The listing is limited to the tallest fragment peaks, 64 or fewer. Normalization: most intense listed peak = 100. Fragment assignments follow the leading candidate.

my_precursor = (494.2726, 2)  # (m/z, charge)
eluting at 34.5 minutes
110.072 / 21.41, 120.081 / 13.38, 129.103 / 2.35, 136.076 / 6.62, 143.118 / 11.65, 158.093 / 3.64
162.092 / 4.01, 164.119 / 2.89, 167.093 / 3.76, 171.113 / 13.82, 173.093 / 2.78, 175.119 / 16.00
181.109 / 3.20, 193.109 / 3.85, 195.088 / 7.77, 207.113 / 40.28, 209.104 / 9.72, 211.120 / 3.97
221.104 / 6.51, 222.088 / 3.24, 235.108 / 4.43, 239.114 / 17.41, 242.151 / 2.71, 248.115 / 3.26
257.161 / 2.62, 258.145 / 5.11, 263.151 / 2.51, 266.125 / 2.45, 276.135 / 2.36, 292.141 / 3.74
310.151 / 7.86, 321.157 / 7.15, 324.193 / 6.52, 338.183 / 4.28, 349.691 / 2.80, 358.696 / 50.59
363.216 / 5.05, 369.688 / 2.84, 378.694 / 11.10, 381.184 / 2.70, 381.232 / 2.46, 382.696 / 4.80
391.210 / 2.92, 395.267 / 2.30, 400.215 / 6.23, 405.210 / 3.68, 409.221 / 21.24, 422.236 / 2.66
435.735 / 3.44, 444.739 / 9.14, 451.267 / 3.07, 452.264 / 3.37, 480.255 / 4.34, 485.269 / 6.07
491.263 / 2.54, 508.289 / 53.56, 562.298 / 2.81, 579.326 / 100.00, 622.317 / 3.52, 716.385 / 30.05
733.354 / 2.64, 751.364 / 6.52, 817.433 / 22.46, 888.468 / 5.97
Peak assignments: 110.072 (Imm-H) | 136.076 (Imm-Y) | 143.118 (a_2) | 158.093 (y_1-NH3) | 171.113 (b_2) | 173.093 (internal AT) | 175.119 (y_1) | 181.109 (internal HA-CO) | 209.104 (internal HA) | 211.120 (internal TH-CO) | 221.104 (internal TH-H2O) | 239.114 (internal TH) | 242.151 (internal AGL) | 266.125 (internal HAG) | 292.141 (internal ATH-H2O) | 310.151 (internal ATH) | 321.157 (y_2-NH3) | 338.183 (y_2) | 358.696 (y_6^2) | 391.210 (b_4-H2O) | 400.215 (y_7-H2O^2) | 409.221 (b_4) | 435.735 (y_8-H2O^2) | 444.739 (y_8^2) | 451.267 (y_3) | 452.264 (a_5) | 480.255 (b_5) | 485.269 (p-H2O^2) | 491.263 (y_4-NH3) | 508.289 (y_4) | 562.298 (y_5-NH3) | 579.326 (y_5) | 716.385 (y_6) | 817.433 (y_7) | 888.468 (y_8)
What it could be: {"VATHAGLYR": "99%"}
PTMs: none | Formula: C44H70N14O12 | Calculated monoisotopic mass: 986.5298 Da | Error: +0.9 ppm | Matched intensity: 75% | Organism: Homo sapiens | Order not fixed by the main ion series: none

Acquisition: The sample analysed here came from Homo sapiens. Peptides were fragmented with HCD.